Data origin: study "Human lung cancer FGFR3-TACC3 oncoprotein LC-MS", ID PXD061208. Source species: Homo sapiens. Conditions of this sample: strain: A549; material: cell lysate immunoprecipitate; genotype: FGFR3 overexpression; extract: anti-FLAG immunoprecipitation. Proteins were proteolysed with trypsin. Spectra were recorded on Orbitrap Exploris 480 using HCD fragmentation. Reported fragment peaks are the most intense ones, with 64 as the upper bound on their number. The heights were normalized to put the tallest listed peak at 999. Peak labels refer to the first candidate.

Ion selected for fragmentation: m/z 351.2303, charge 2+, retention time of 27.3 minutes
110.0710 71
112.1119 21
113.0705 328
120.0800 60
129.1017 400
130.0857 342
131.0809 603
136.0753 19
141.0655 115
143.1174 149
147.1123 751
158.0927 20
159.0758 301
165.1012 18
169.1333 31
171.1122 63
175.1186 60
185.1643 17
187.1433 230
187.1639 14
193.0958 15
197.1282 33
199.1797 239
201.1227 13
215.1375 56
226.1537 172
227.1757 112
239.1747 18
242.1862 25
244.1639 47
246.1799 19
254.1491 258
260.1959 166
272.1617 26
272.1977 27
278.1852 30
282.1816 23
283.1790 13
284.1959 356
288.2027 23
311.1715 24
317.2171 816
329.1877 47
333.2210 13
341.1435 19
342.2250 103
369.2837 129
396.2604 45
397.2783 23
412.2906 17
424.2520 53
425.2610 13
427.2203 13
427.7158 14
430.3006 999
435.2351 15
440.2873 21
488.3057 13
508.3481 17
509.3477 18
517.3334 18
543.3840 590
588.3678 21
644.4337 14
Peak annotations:
y1 +K 147.1123
y2 +I 260.1959
y3 +G 317.2171
y4 +I 430.3006
y5 +I 543.3840
y5²⁺ 272.1977
y6 +T 644.4337
b2 +GT 159.0758
b3 +I 272.1617
y1-H2O 129.1017
y1-NH3 130.0857
y2-H2O 242.1862
y4-H2O 412.2906
b2-H2O 141.0655
b3-H2O 254.1491
b5-H2O 424.2520
a2 131.0809
a3 244.1639
precursor-H2O²⁺ 342.2250
int. IG-CO 143.1174
int. IG 171.1122
int. TI-CO 187.1433
int. TI-H2O 197.1282
int. II-CO 199.1797
int. TI 215.1375
int. II 227.1757
int. IIG 284.1959
int. IIGI 397.2783
Leading candidate: GTIIGIK
How sure: fairly high
PTMs: none; Calculated mass: 700.4483 Da; Matched intensity: 83%; Observed mass: 700.446 Da; Stretches of unproven order: none